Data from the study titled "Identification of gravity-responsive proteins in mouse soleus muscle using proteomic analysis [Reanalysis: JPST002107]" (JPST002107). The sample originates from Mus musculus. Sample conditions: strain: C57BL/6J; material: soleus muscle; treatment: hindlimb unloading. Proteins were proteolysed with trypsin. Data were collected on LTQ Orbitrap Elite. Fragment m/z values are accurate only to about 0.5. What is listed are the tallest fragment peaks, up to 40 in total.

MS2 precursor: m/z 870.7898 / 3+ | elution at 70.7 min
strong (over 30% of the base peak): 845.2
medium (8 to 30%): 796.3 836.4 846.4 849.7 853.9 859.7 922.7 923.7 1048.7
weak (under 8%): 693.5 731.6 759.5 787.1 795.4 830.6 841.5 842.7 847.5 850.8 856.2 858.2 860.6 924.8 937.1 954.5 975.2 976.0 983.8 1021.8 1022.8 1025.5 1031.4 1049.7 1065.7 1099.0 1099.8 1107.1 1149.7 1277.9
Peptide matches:
- VGNEYVTK[+57.0215]GQTVQQVYNSVGALAK, 0.25
- [+57.0215]-VGNEYVTKGQTVQQVYNSVGALAK, 0.10
The peaks do not settle the modification site.
Precursor neutral mass: 2609.348 Da
Fragment ions (first sequence):
- 759.5: y8
- 836.4: b15-H2O^2+ or b15-NH3^2+
- 845.2: b15^2+
- 922.7: y9
- 923.7: y9 iso1
- 1021.8: y10
- 1022.8: y10 iso1
- 1149.7: y11
- 1277.9: y12